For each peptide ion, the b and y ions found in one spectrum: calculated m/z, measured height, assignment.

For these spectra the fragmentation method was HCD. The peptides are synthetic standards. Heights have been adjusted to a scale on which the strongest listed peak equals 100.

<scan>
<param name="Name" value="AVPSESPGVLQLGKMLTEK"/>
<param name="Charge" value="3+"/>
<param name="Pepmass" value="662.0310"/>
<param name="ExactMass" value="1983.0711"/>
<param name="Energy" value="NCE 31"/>
<mz_array>707.410 858.964 907.490 806.444 750.926 815.448 919.528 171.113 1160.671 1047.587 377.203 580.839 147.113 621.328 1413.813 460.268 490.287 276.155 524.297 1316.761 403.726 658.884 630.373 268.166 1259.739 1500.845 375.215 1065.557</mz_array>
<intensity_array>100 73 55 52 44 29 29 24 21 19 16 15 14 12 11 9 8 5 5 4 4 4 3 2 2 1 1 1</intensity_array>
<assignment>"y13++" "y16++" "y17++" "y7+" "y14++" "y15++" "y8+" "b2+" "y10+" "y9+" "y3+" "y10++" "y1+" "y5+" "y13+" "y8++" "y4+" "y2+" "y9++" "y12+" "y7++" "y12++" "y11++" "b3+" "y11+" "y14+" "y6++" "b11+"</assignment>
</scan>

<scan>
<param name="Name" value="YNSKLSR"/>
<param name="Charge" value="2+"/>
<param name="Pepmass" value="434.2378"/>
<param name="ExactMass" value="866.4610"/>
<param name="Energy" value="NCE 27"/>
<mz_array>590.362 352.706 375.235 278.114 704.405 175.119 503.330 262.151</mz_array>
<intensity_array>100 65 42 39 33 30 16 13</intensity_array>
<assignment>"y5+" "y6++" "y3+" "b2+" "y6+" "y1+" "y4+" "y2+"</assignment>
</scan>

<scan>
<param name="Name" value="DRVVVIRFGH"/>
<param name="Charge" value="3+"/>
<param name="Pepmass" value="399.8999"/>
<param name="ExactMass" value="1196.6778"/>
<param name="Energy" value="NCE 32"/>
<mz_array>521.811 156.077 470.272 419.767 629.352 371.204 569.341 728.420 516.268 272.135 360.167 213.098 364.714 414.248 493.301 682.425 315.180 463.782 827.489 341.716</mz_array>
<intensity_array>100 94 74 49 48 43 43 28 25 24 18 16 15 13 11 11 7 7 6 2</intensity_array>
<assignment>"b9++" "y1+" "b4+" "b7++" "y5+" "b3+" "b5+" "y6+" "y4+" "b2+" "y3+" "y2+" "y6++" "y7++" "b8++" "b6+" "y5++" "y8++" "y7+" "b6++"</assignment>
</scan>

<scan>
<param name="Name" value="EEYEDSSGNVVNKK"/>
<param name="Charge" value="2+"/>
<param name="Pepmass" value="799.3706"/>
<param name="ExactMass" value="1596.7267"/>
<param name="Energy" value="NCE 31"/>
<mz_array>670.328 1047.543 259.092 932.516 389.251 1176.585 488.319 1339.649 758.452 845.484 275.208 734.849 588.796 422.156 587.388 147.113 551.198 524.275</mz_array>
<intensity_array>100 99 90 70 62 57 53 47 46 39 27 27 17 16 15 15 11 10</intensity_array>
<assignment>"y12++" "y10+" "b2+" "y9+" "y3+" "y11+" "y4+" "y12+" "y7+" "y8+" "y2+" "y13++" "y11++" "b3+" "y5+" "y1+" "b4+" "y10++"</assignment>
</scan>

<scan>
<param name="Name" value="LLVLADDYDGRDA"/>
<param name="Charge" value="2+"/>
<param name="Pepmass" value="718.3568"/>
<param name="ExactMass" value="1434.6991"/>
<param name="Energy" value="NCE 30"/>
<mz_array>227.175 997.386 326.244 1110.470 926.349 1209.538 418.204 811.322 696.295 533.231 439.328 555.739 1322.622 605.273 510.365 499.197 361.183 205.082 740.419 625.392</mz_array>
<intensity_array>100 57 48 45 35 23 22 19 16 7 5 2 2 2 2 1 1 1 1 1</intensity_array>
<assignment>"b2+" "y9+" "b3+" "y10+" "y8+" "y11+" "y4+" "y7+" "y6+" "y5+" "b4+" "y10++" "y12+" "y11++" "b5+" "y9++" "y3+" "y2+" "b7+" "b6+"</assignment>
</scan>

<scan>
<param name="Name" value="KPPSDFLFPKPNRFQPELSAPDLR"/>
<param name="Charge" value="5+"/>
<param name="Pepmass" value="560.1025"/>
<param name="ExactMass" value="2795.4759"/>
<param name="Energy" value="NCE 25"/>
<mz_array>250.645 500.283 676.023 288.203 713.718 742.728 671.362 672.335 403.230 622.339 600.658 658.352 785.419 525.267 571.320 820.431 709.057 766.407 226.155 932.488 393.213 286.164 547.290 175.119 589.988 515.274 1013.531 466.747 336.671</mz_array>
<intensity_array>100 94 39 37 30 30 29 19 18 16 14 13 12 12 12 11 11 10 9 6 4 4 4 3 3 3 3 2 2</intensity_array>
<assignment>"y4++" "y4+" "b17+++" "y2+" "b18+++" "b19+++" "y17+++" "b6+" "y3+" "y16+++" "b15+++" "y6+" "b7+" "b5+" "y5+" "y14++" "y18+++" "b20+++" "b2+" "b8+" "b7++" "y5++" "y14+++" "y1+" "y15+++" "b9++" "b17++" "b8++" "b6++"</assignment>
</scan>

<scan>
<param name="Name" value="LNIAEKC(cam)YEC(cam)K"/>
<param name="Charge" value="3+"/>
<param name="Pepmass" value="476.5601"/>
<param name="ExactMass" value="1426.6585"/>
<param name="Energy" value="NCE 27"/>
<mz_array>600.773 544.231 657.794 228.134 508.712 307.143 759.280 444.191 1087.455 599.249 147.113 887.375 1016.418 436.186 341.218 380.144 300.128 412.255 541.298</mz_array>
<intensity_array>100 90 80 57 24 19 17 14 10 9 8 7 7 5 4 2 1 1 1</intensity_array>
<assignment>"y9++" "y8++" "y10++" "b2+" "y7++" "y2+" "y5+" "y6++" "y8+" "y4+" "y1+" "y6+" "y7+" "y3+" "b3+" "y5++" "y4++" "b4+" "b5+"</assignment>
</scan>

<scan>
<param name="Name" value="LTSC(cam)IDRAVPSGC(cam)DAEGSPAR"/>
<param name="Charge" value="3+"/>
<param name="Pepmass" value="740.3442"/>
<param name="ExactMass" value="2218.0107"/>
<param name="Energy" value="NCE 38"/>
<mz_array>487.262 687.342 1203.506 802.364 802.369 616.305 1016.519 1002.947 917.451 1106.453 215.139 343.209 175.119 1019.421 846.414 765.360 602.257 430.241 1053.471 962.400 959.431 879.415 822.873 423.711 1373.611 246.156 462.202 1302.574 459.229 172.108 1257.626</mz_array>
<intensity_array>100 85 64 58 58 48 39 39 34 33 32 31 31 26 22 17 17 15 14 12 11 8 8 5 4 4 3 3 3 2 2</intensity_array>
<assignment>"y5+" "y7+" "y12+" "b15++" "y8+" "y6+" "b9+" "y19++" "b8+" "y11+" "b2+" "y3+" "y1+" "y10+" "b7+" "y15++" "y12++" "y4+" "y20++" "y9+" "y18++" "y17++" "y16++" "b7++" "y14+" "y2+" "b4+" "y13+" "b8++" "y3++" "b12+"</assignment>
</scan>

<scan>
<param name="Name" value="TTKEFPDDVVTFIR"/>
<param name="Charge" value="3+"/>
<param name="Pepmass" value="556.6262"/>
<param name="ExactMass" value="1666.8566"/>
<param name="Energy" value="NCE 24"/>
<mz_array>536.319 635.388 934.415 467.711 1033.484 435.271 517.245 607.309 318.197 734.456 288.203 849.483 531.285 733.388 819.388 410.198 203.103 268.663 617.304 566.780 964.510 783.912 175.119 367.732 460.240</mz_array>
<intensity_array>100 83 50 31 31 24 19 15 10 7 6 6 5 5 5 4 4 4 4 4 4 3 3 2 2</intensity_array>
<assignment>"y4+" "y5+" "b8+" "b8++" "b9+" "y3+" "b9++" "b5+" "y5++" "y6+" "y2+" "y7+" "y9++" "y12++" "b7+" "b7++" "b2+" "y4++" "b11++" "b10++" "y8+" "y13++" "y1+" "y6++" "b4+"</assignment>
</scan>

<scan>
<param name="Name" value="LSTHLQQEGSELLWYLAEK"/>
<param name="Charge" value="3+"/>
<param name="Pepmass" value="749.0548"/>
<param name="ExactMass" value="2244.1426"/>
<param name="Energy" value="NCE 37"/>
<mz_array>809.419 347.193 623.340 460.277 922.503 680.373 552.314 439.230 1210.570 808.431 147.113 276.155 937.474 994.495 1035.587 1323.654 1081.527 201.123 469.241 605.789 541.267 497.751 405.213 404.719 1164.630 1436.738 1437.726 340.690 1251.662 893.444</mz_array>
<intensity_array>100 75 74 60 47 40 39 37 31 29 28 26 24 19 16 13 11 10 8 6 6 6 6 5 5 4 4 4 4 2</intensity_array>
<assignment>"y6+" "y3+" "y5+" "y4+" "y7+" "b6+" "b5+" "b4+" "b11+" "b7+" "y1+" "y2+" "b8+" "b9+" "y8+" "b12+" "b10+" "b2+" "b8++" "b11++" "b10++" "b9++" "y6++" "b7++" "y9+" "b13+" "y12+" "b6++" "y10+" "b15++"</assignment>
</scan>

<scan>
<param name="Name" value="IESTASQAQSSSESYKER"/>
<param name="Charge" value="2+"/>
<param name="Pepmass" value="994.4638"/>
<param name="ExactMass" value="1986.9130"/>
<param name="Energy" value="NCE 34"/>
<mz_array>1271.586 1072.491 1486.677 1200.549 985.458 243.134 682.352 1399.645 175.119 1557.714 898.427 432.257 304.162 595.320 811.394 873.400 829.884 743.842 1745.794 330.166 779.361 502.251 700.326 788.378 536.749</mz_array>
<intensity_array>100 90 65 63 50 46 44 28 25 24 23 23 17 15 14 12 9 9 9 8 8 7 6 5 5</intensity_array>
<assignment>"y11+" "y9+" "y13+" "y10+" "y8+" "b2+" "y5+" "y12+" "y1+" "y14+" "y7+" "y3+" "y2+" "y4+" "y6+" "y16++" "y15++" "y13++" "y16+" "b3+" "y14++" "b5+" "y12++" "b8+" "y9++"</assignment>
</scan>

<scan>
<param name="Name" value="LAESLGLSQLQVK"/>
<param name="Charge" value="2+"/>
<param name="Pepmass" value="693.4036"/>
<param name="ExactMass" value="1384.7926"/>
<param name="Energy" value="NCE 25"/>
<mz_array>872.520 702.414 185.128 1072.636 815.499 684.393 985.604 401.203 314.171 514.287 1201.679 147.113 246.181 374.240 487.324 615.382 601.343 571.309 636.862 493.306 1272.716 1012.567 1140.626 1239.694 899.483 536.822 771.425 436.764</mz_array>
<intensity_array>100 49 28 23 20 20 18 16 16 14 13 12 11 11 10 10 9 7 5 4 3 3 2 2 2 2 1 1</intensity_array>
<assignment>"y8+" "y6+" "b2+" "y10+" "y7+" "b7+" "y9+" "b4+" "b3+" "b5+" "y11+" "y1+" "y2+" "y3+" "y4+" "y5+" "y11++" "b6+" "y12++" "y9++" "y12+" "b10+" "b11+" "b12+" "b9+" "y10++" "b8+" "y8++"</assignment>
</scan>

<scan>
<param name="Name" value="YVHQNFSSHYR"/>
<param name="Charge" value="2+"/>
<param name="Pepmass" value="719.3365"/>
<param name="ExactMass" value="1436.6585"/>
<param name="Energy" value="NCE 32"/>
<mz_array>588.271 1038.475 910.417 400.198 1175.534 796.374 649.305 175.119 637.805 562.273 528.257 338.182 519.741 475.241 642.299 263.139</mz_array>
<intensity_array>100 63 50 35 19 17 14 9 8 8 8 7 6 5 5 2</intensity_array>
<assignment>"y9++" "y8+" "y7+" "b3+" "y9+" "y6+" "y5+" "y1+" "y10++" "y4+" "b4+" "y2+" "y8++" "y3+" "b5+" "b2+"</assignment>
</scan>

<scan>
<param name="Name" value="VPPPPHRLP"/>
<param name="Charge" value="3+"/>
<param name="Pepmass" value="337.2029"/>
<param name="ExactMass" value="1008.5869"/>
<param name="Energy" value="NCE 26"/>
<mz_array>407.240 358.714 488.287 619.367 716.420 455.767 310.187 522.315 261.661 197.128</mz_array>
<intensity_array>100 96 61 44 37 26 24 9 7 6</intensity_array>
<assignment>"y7++" "y6++" "b5+" "y5+" "y6+" "y8++" "y5++" "y4+" "y4++" "b2+"</assignment>
</scan>